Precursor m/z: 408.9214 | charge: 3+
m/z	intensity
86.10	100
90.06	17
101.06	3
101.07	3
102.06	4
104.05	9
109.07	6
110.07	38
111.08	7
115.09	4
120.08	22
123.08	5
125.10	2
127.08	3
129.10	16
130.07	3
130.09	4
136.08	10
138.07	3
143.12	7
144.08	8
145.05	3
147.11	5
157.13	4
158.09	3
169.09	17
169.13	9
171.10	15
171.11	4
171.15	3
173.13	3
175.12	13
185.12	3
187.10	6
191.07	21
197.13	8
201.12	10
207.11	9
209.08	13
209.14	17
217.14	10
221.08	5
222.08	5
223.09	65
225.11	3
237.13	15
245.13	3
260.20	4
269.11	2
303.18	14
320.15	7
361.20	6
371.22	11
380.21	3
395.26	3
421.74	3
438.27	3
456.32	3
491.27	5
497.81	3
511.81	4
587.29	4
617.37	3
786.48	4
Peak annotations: nothing assigned
Potential peptides: no reliable match
Measured neutral mass: 1223.742 Da

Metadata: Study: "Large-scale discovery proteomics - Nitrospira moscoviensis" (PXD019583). Sample source (organism): Nitrospira moscoviensis. The enzyme used for digestion was trypsin. Mass spectrometer used: Q Exactive.